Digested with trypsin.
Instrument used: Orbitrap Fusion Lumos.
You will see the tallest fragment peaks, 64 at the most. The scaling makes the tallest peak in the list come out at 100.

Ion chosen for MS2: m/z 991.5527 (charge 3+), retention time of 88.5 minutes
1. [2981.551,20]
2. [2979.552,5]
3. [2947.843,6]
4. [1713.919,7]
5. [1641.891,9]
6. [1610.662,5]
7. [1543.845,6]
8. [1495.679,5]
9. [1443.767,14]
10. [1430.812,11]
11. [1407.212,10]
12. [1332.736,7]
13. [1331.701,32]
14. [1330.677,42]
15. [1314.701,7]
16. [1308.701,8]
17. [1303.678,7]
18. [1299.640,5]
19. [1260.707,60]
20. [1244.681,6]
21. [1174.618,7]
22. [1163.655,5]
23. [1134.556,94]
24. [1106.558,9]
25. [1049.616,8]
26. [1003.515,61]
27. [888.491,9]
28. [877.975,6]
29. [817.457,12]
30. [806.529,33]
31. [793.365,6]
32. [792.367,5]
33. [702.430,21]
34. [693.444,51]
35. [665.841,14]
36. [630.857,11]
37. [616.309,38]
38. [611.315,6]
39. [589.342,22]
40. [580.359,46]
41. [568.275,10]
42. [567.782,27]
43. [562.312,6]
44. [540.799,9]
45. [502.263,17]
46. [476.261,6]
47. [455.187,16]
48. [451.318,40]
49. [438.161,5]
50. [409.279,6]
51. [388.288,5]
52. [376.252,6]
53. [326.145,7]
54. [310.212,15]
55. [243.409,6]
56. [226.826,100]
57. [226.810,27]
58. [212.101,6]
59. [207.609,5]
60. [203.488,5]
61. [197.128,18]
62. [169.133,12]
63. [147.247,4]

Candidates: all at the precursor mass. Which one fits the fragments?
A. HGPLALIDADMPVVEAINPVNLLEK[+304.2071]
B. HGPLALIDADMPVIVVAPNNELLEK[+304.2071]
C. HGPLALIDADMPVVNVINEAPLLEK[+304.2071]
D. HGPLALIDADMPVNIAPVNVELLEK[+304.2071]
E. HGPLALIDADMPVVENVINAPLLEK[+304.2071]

HGPLALIDADMPVIVVAPNNELLEK[+304.2071], listed as B. Totals of matched b and y ions: 16 for A, 23 for B, 16 for C, 16 for D and 16 for E.

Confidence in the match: near certain
Interpreted peaks: 169.133: int. PV-CO, 197.128: int. PV, 212.101: int. PN, 310.212: int. PVI, 326.145: int. PNN, 409.279: int. PVIV, 451.318: y1, 455.187: int. PNNE, 476.261: b5, 502.263: b10²⁺, 567.782: b11²⁺, 580.359: y2, 589.342: b6, 616.309: b12²⁺, 630.857: y8²⁺, 665.841: b13²⁺, 693.444: y3, 702.430: b7, 806.529: y4, 817.457: b8, 888.491: b9, 1003.515: b10, 1049.616: y6, 1106.558: a11, 1134.556: b11, 1163.655: y7, 1260.707: y8, 1330.677: b13, 1332.736: y22-NH3²⁺, 1430.812: y10, 1443.767: b14, 1641.891: b16